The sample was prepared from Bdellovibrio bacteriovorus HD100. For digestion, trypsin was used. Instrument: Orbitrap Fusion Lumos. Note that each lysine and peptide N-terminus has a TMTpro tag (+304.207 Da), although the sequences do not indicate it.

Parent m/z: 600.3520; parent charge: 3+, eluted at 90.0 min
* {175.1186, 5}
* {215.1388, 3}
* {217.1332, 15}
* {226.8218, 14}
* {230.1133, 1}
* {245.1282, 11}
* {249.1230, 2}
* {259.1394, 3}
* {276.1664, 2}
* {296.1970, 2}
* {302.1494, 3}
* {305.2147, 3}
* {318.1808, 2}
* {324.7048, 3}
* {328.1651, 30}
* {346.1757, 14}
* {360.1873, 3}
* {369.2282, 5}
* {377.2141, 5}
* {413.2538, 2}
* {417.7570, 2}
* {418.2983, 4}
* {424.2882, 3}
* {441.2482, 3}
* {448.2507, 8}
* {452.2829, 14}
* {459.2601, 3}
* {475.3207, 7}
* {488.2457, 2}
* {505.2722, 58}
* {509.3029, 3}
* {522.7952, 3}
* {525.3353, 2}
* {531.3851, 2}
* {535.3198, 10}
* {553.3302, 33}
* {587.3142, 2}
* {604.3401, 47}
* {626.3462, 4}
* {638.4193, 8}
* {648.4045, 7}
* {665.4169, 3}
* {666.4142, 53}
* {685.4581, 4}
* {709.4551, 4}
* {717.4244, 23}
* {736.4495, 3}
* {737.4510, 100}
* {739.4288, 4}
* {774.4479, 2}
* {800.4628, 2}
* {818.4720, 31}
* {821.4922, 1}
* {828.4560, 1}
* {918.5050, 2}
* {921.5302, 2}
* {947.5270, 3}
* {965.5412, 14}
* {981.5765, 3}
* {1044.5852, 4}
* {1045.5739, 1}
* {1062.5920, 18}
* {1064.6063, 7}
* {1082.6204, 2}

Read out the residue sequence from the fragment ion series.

The precursor, m/z 600.3520 with charge state 3+, has neutral mass 1798.034 Da.

Reading from the C-terminal end, the y series starts at water plus a proton (19.018):
y1 175.1186: +156.1008 = R
y2 276.1664: +101.0478 = T
y3 377.2141: +101.0477 = T
y4 448.2507: +71.0366 = A
y5 505.2722: +57.0215 = G
y6 604.3401: +99.0679 = V
y7 717.4244: +113.0843 = L/I
y8 818.4720: +101.0476 = T
y9 965.5412: +147.0692 = F
y10 1062.5920: +97.0508 = P
From the final y ion to the whole peptide (MH+): 736.45 = a gap, not read here

b ladder, starting at 1.007 for a proton, read from the N-terminus:
b1 452.2829: +451.2756 = F with the terminal +304.21
b2 553.3302: +101.0473 = T
b3 666.4142: +113.0840 = L/I
b4 737.4510: +71.0368 = A
b6 981.5765: +244.1255 = a mass that would fit F + P, or L/I + M
b7 1082.6204: +101.0439 = T

FTLAPFTLVGATTR is the matched peptide, and its calculated mass is 1798.031 Da. Telling L from I takes more than these masses.

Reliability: 0.99
What each peak is:
| m/z | ion |
|---|---|
| 175.1186 | y1 |
| 215.1388 | internal TL |
| 217.1332 | internal PF-CO |
| 230.1133 | internal GAT |
| 245.1282 | internal PF |
| 249.1230 | internal FT |
| 259.1394 | y2-NH3 |
| 276.1664 | y2 |
| 305.2147 | tag ion |
| 328.1651 | internal PFT-H2O |
| 346.1757 | internal PFT |
| 360.1873 | y3-NH3 |
| 377.2141 | y3 |
| 424.2882 | a1 |
| 448.2507 | y4 |
| 452.2829 | b1 |
| 459.2601 | internal PFTL |
| 488.2457 | y5-NH3 |
| 505.2722 | y5 |
| 522.7952 | y10-H2O++ |
| 525.3353 | a2 |
| 535.3198 | b2-H2O |
| 553.3302 | b2 |
| 587.3142 | y6-NH3 |
| 604.3401 | y6 |
| 638.4193 | a3 |
| 648.4045 | b3-H2O |
| 666.4142 | b3 |
| 709.4551 | a4 |
| 717.4244 | y7 |
| 737.4510 | b4 |
| 800.4628 | y8-H2O |
| 818.4720 | y8 |
| 947.5270 | y9-H2O |
| 965.5412 | y9 |
| 981.5765 | b6 |
| 1044.5852 | y10-H2O |
| 1045.5739 | y10-NH3 |
| 1062.5920 | y10 |
| 1064.6063 | b7-H2O |
| 1082.6204 | b7 |